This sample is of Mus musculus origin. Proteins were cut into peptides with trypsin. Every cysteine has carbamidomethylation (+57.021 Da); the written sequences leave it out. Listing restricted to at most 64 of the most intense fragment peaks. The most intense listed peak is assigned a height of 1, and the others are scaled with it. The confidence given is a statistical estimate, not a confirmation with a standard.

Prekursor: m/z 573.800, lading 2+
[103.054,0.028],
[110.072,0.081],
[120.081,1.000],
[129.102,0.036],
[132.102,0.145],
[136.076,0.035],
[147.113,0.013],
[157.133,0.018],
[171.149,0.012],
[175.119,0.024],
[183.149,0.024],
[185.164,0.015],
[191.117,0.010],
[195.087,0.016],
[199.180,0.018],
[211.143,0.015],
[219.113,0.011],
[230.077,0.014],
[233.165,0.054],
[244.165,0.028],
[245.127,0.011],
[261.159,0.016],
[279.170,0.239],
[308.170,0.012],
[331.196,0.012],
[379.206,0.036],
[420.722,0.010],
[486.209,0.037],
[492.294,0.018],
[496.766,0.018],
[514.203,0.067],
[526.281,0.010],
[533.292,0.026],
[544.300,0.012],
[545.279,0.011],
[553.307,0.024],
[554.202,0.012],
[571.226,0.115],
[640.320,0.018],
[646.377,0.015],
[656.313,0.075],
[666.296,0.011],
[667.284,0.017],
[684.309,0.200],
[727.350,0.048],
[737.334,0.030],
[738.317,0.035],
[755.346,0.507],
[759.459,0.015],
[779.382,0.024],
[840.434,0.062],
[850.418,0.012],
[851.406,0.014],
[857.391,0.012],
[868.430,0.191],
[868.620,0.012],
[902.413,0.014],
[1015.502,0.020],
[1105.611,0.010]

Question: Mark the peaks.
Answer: 132.102 is y1 | 279.170 is y2 | 230.077 is b2 | 514.203 is b4 | 571.226 is b5 | 684.309 is b6 | 755.346 is b7 | 868.430 is b8 | 1015.502 is b9 | 261.159 is y2-H2O | 554.202 is b5-NH3 | 666.296 is b6-H2O | 667.284 is b6-NH3 | 737.334 is b7-H2O | 738.317 is b7-NH3 | 850.418 is b8-H2O | 851.406 is b8-NH3 | 486.209 is a4 | 656.313 is a6 | 727.350 is a7 | 840.434 is a8 | 195.087 is int. HG | 308.170 is int. HGL | 379.206 is int. HGLA | 110.072 is immonium H | 120.081 is immonium F

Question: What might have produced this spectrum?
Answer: DNFHGLAIFL
Estimated confidence: 99%

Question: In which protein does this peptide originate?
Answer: Vesicular integral-membrane protein VIP36 (Lman2, Q9DBH5), residues 154 to 163.